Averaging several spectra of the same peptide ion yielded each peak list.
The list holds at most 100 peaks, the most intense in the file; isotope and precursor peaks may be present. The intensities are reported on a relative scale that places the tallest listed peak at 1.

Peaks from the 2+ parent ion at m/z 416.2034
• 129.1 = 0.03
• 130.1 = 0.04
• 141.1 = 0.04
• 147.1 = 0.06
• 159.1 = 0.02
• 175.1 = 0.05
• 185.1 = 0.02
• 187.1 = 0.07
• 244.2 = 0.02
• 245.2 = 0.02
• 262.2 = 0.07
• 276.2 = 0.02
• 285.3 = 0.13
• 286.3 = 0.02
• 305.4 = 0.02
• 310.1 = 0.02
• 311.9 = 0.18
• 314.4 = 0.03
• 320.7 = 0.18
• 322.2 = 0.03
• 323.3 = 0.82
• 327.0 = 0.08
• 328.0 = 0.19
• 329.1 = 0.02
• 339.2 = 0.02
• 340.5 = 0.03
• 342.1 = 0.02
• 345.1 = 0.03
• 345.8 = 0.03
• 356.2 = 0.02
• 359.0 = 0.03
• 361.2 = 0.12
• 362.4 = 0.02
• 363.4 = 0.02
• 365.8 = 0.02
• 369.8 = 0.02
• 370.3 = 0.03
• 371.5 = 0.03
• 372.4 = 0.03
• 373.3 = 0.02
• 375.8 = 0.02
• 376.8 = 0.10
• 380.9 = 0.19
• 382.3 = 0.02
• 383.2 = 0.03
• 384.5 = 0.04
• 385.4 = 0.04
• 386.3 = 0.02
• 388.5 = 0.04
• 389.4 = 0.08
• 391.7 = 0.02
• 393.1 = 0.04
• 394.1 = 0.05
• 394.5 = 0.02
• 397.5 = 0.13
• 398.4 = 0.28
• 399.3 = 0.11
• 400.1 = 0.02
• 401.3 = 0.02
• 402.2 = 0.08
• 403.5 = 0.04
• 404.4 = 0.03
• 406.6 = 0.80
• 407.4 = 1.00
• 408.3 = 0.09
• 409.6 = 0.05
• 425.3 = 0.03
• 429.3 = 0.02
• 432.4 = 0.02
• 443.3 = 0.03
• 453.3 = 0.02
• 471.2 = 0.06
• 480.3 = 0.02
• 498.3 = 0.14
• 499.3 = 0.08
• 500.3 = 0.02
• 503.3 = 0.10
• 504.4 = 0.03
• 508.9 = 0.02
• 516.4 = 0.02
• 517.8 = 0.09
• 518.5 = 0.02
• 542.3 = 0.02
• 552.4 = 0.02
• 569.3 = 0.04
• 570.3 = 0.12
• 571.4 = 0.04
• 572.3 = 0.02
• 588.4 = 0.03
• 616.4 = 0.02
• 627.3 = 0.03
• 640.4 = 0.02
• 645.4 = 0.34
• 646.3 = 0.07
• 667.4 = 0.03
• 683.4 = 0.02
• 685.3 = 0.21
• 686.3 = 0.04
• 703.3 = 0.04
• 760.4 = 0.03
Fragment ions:
y1 147.1
y2 262.2
y3 361.2
y4 498.3
y5 645.4
y5 2+ 323.3
y6 760.4
y6 2+ 380.9
b2 187.1
b4 471.2
b5 570.3
b6 685.3
y1-H2O 129.1
y1-NH3 130.1
y2-H2O 244.2
y4-H2O 480.3
b6-H2O 667.4
a2 159.1
parent-H2O 2+ 407.4
y3 M+1 362.4
b5 M+1 571.4
y5 M+1 646.3
b6 M+1 686.3
Candidate: ADFHVDK
Est. probability: 0.99
Other possibilities: n/a
Mods: none | Formula: C37H54N10O12 | Monoisotopic mass: 830.3923 Da | Intensity explained: 45% | Protein: Alpha-1-antiproteinase (Serpina1, P17475) | Organism: Rattus norvegicus | Residues whose order the peaks leave open: none

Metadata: Organism: Rattus norvegicus. Frag. method: CID. The fragment scans are low resolution (about ±0.5 m/z).